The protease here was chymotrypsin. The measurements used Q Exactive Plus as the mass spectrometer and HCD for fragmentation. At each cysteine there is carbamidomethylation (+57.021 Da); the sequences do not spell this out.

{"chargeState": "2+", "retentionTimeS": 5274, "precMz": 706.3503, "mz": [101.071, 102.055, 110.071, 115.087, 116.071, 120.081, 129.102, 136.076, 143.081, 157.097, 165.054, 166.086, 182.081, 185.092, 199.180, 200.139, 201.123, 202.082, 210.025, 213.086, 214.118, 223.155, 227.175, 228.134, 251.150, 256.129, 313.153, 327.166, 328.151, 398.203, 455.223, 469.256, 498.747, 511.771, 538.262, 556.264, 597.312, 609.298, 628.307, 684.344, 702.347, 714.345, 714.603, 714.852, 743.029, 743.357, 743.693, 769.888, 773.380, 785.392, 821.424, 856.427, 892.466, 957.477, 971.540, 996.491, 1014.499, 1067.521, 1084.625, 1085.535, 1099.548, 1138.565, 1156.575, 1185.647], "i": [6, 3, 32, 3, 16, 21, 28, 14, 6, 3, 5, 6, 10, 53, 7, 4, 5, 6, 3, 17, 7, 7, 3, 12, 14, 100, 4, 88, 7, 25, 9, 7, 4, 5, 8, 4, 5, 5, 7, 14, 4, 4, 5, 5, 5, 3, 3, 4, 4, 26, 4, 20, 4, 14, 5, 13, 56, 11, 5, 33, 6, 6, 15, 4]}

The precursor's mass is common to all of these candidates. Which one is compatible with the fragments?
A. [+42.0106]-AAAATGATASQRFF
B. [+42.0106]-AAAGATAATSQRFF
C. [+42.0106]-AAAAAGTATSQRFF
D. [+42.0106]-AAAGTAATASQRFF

C, which is [+42.0106]-AAAAAGTATSQRFF. Number of matched b and y ions: 13 for A, 12 for B, 17 for C and 11 for D.

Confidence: almost certain, 99%
Marked peaks: b3 (256.129) | b4 (327.166) | y9 (1014.499) | b2 (185.092) | y10 (1085.535) | y6 (785.392) | b5 (398.203) | imm. F (120.081) | y7 (856.427) | y11 (1156.575) | y5 (684.344) | y8 (957.477) | y9-18 (996.491) | a3 (228.134) | y10-18 (1067.521) | b6 (455.223) | b7-18 (538.262) | internal-AAA (214.118) | y3 (469.256) | b12 (1099.548) | y1 (166.086) | internal-AA (143.081) | imm. Q (101.071) | y11-18 (1138.565) | b8-18 (609.298) | y4 (597.312) | y2 (313.153) | y9-18^2 (498.747) | internal-AA-28 (115.087) | a2 (157.097)